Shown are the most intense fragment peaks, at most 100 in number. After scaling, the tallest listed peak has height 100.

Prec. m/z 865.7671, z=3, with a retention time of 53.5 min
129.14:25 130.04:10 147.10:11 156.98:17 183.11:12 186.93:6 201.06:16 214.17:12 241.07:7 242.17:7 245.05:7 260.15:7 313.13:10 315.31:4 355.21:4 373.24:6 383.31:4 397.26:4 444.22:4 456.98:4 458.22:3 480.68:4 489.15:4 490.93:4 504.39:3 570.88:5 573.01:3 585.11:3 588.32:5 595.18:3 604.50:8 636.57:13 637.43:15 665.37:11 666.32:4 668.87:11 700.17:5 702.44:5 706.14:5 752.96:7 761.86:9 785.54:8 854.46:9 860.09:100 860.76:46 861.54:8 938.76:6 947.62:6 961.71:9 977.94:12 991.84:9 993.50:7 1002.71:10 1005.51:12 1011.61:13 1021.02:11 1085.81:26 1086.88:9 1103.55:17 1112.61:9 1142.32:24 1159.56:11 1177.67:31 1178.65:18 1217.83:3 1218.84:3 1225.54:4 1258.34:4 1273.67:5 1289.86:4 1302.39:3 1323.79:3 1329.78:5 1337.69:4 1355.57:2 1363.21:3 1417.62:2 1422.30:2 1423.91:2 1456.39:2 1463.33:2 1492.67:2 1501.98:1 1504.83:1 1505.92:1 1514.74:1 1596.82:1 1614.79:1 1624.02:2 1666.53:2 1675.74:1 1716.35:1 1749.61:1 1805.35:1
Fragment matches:
129.14,y1-H2O
147.10,y1
214.17,a2
260.15,y2
313.13,b3
355.21,y3-H2O
373.24,y3
444.22,y4
588.32,y11++
761.86,y20+++
785.54,y21+++
860.09,precursor-H2O+++
947.62,y17-H2O++
1021.02,y18++
1085.81,y19++
1142.32,y20++
1159.56,b21-H2O++
1177.67,y21++
Peptide: QLALEEQHEREGSGDEETLALLK
Reliability: 90%
Formula: C109H179N31O42 | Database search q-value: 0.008 | Protein: HECT domain E3 ubiquitin protein ligase 4 (Hectd4, E9Q2E4) | Position in protein: 109-131 | Protein's organism: Mus musculus | Precursor neutral mass: 2594.279 Da | Residues whose order the peaks leave open: Q1-L2, E6-G12, S13-L19

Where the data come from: Source organism: Mus musculus. The sample: strain: Swiss; material: brain synaptic membrane fraction; time: postnatal day 15. Digested with trypsin. Acquisition: HCD on Orbitrap Fusion. Fragment tolerance: 0.5 m/z.